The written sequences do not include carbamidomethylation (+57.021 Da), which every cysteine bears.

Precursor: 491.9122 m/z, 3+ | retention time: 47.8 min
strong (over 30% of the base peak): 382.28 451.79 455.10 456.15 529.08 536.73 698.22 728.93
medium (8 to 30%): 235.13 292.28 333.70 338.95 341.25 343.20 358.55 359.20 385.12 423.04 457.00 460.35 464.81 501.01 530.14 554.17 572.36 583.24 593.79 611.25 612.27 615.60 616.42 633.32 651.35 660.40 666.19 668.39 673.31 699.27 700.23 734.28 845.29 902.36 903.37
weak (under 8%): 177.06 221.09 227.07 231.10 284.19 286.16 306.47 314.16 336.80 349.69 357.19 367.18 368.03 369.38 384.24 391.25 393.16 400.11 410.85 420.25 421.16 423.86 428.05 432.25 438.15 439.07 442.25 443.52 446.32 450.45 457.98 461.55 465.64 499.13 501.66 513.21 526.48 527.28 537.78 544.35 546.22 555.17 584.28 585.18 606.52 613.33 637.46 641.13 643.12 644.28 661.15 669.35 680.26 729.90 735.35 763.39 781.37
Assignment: QDSAAVGFDYK[+8.0142]EK[+8.0142], probability 99%
Modifications: a heavy SILAC label on K11 and a heavy SILAC label on K13 | Molecular formula: C52[13C]12H96N12[15N]4O23 | Explained intensity: 43% | Backbone bonds with an ion: 11 of 12 | Organism: Homo sapiens
Identified fragments: 284.19 = y2 | 292.28 = y4++ | 382.28 = y10+++ | 385.12 = b4-NH3 | 420.25 = y3 | 423.04 = y6++ | 451.79 = y7++ | 455.10 = b5-H2O | 536.73 = y9++ | 554.17 = b6-H2O | 572.36 = y10++ or b6 | 583.24 = y4 | 584.28 = y4 13C | 615.60 = y11++ | 651.35 = b12-H2O++ | 660.40 = b12++ | 673.31 = y12++ | 698.22 = y5 | 699.27 = y5 13C | 845.29 = y6 | 902.36 = y7 | 903.37 = y7 13C

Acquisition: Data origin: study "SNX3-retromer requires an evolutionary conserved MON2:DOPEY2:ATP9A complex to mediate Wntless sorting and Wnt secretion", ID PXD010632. This one is from Homo sapiens. Sample conditions: strain: RPE-1; material: cell lysate; extract: GFP nanotrap immunoprecipitation; silac channels: GFP (light), GFP-SNX3 (medium), GFP-SNX12 (heavy). Proteins were digested with trypsin. For these measurements the instrument was LTQ Orbitrap Velos and fragmentation was done by CID. Low-resolution MS/MS; allow 0.5 m/z on fragment masses.